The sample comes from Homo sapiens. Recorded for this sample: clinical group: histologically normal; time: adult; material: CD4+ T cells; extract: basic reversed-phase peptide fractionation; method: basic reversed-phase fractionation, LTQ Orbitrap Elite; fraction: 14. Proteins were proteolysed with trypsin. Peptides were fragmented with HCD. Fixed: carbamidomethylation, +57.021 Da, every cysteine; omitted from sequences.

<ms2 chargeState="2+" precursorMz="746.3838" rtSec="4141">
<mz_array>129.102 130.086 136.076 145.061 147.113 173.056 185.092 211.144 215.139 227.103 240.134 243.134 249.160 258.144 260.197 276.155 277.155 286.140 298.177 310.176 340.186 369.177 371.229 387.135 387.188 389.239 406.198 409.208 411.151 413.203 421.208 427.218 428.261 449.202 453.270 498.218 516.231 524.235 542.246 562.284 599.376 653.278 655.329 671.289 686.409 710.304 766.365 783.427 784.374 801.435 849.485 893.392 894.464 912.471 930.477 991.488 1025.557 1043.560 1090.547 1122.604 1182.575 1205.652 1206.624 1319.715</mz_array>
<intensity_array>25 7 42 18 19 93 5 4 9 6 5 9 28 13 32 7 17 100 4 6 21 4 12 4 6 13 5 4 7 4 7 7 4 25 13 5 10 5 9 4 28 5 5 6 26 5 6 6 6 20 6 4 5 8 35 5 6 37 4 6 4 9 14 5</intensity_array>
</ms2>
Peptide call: (carb)-ELYLEDSPLELK
Estimated probability: 99%
Explained intensity: 82%
Bonds covered: 10 of 11
Species: Homo sapiens
Neutral mass: 1490.753 Da
Residues the ladder does not order: P8-L9
Peak identities:
y1-H2O	129.102
y1-NH3	130.086
imm. Y	136.076
a1	145.061
y1	147.113
b1	173.056
int(SP)	185.092
int(PL)	211.144
int(LE-CO)	215.139
int(LE)	243.134
int(LY-CO)	249.160
a2	258.144
y2	260.197
int(LY)	277.155
b2	286.140
int(SPL)	298.177
int(PLE)	340.186
y3-H2O	371.229
y3	389.239
int(YLE)	406.198
int(DSPL)	413.203
a3	421.208
int(SPLE)	427.218
b3	449.202
int(PLEL)	453.270
b4	562.284
y5	599.376
y6	686.409
y7-H2O	783.427
y7	801.435
b7	893.392
y8-H2O	912.471
y8	930.477
y9-H2O	1025.557
y9	1043.560
y10	1206.624
y11	1319.715